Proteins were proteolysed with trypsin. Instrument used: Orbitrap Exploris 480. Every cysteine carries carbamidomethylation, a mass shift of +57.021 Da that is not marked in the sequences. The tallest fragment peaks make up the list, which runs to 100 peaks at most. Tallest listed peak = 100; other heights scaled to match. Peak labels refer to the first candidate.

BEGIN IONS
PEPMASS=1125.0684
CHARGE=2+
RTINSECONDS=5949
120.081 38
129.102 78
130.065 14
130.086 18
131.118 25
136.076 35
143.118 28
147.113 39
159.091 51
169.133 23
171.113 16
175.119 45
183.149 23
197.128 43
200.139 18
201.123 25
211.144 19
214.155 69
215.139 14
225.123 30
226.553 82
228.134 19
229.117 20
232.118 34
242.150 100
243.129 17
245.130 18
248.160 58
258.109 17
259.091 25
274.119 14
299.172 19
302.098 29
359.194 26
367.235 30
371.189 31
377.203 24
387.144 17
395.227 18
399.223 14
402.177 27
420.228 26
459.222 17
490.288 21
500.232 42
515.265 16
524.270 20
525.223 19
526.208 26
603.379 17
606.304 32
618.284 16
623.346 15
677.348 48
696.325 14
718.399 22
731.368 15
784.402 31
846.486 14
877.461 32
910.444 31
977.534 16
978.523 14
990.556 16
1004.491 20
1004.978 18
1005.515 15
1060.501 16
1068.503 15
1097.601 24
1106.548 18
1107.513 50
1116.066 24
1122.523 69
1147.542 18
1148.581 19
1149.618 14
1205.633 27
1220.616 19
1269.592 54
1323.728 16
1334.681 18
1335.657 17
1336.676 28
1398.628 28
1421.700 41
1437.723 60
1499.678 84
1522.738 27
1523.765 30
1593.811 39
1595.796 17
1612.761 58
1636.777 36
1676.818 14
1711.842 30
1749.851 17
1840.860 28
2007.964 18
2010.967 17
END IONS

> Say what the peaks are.
129.102 -> y1-H2O | 130.086 -> y1-NH3 | 147.113 -> y1 | 159.091 -> imm. W | 214.155 -> a2 | 225.123 -> b2-NH3 | 242.150 -> b2 | 302.098 -> internal ADD | 420.228 -> y3 | 525.223 -> b5-H2O | 526.208 -> b5-NH3 | 606.304 -> y4 | 677.348 -> y5 | 696.325 -> b7-NH3 | 877.461 -> y7 | 990.556 -> y8 | 1004.491 -> y18(2+) | 1116.066 -> precursor-H2O(2+) | 1205.633 -> y10 | 1336.676 -> y11 | 1437.723 -> y12 | 1593.811 -> y14 | 2007.964 -> y18

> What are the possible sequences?
QIADDLGVTMSQLSIAWCLK (0.99)

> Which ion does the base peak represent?
m/z: 242.150 | Ion: b2 | Description: the first 2 residues (QI), charge 1+

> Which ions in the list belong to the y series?
y1, y3, y4, y5, y7, y8, y10, y11, y12, y14 and y18.

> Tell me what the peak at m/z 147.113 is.
You are looking at y1 at m/z 147.113, which corresponds to the last residue (K), charge 1+.

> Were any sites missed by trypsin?
Zero missed sites.